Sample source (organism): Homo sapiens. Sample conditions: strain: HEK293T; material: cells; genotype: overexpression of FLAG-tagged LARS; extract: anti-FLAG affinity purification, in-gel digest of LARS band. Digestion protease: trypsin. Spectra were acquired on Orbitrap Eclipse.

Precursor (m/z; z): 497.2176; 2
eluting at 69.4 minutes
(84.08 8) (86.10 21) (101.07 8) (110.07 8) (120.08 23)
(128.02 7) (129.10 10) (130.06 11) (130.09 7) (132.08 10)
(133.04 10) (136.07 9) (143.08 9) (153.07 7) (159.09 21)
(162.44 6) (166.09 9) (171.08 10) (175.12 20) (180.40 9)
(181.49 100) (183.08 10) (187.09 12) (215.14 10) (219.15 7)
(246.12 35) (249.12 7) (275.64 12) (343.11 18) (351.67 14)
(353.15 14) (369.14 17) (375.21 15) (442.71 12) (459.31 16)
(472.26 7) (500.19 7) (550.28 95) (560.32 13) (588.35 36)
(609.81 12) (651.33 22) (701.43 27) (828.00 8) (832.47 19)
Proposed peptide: (-17.03)-QAC(+57.02)TPMFR, 95%
Molecular formula: C42H64N12O12S2
Calculated mass: 992.4208 Da
Precursor error: -0.2 ppm
Cleavages seen: 4 of 7
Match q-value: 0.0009
Protein: Serine hydroxymethyltransferase, mitochondrial (SHMT2, P34897)
Protein's organism: Homo sapiens
Precursor neutral mass: 992.421 Da
Peak labels: 101.07 Imm-Q; 120.08 Imm-F; 133.04 Imm-C(cam); 175.12 y1+; 183.08 b2+; 275.64 y4++; 343.11 b3+; 550.28 y4+; 651.33 y5+